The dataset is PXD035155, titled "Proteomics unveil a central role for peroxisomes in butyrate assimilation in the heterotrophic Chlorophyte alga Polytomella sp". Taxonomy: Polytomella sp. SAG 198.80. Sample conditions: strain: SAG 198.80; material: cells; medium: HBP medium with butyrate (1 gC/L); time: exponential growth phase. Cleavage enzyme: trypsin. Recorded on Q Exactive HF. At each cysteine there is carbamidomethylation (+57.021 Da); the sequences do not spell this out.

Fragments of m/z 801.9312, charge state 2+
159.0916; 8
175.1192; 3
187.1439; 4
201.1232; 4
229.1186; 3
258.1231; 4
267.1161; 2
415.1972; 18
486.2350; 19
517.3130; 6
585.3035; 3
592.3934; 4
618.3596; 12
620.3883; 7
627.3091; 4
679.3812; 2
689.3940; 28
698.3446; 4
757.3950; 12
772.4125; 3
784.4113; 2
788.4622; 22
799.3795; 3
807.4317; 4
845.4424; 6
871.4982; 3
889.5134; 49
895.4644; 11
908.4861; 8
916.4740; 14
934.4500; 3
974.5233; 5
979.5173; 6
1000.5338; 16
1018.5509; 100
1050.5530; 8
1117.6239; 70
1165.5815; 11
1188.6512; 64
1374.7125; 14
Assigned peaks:
175.1192 y1 +R
517.3130 y4 +TLQ
618.3596 y5 +T
689.3940 y6 +A
788.4622 y7 +V
889.5134 y8 +T
1018.5509 y9 +E
1117.6239 y10 +V
1188.6512 y11 +A
229.1186 b2 +DI
415.1972 b3 +W
486.2350 b4 +A
585.3035 b5 +V
871.4982 y8-H2O
1000.5338 y9-H2O
201.1232 a2
258.1231 WA internal
159.0916 imm(W)
Putative peptide: DIWAVETVATTLQR
Reliability: confident
Molecular formula: C71H115N19O23
Theoretical neutral mass: 1601.8413 Da
Precursor error: +4.1 ppm
Bonds covered: 10 of 13
From protein: Eukaryotic translation initiation factor 3 subunit L (PPAR00522_LOCUS1055, A0A7S0Y9T6)
Position in protein: 162-175
Precursor neutral mass: 1601.848 Da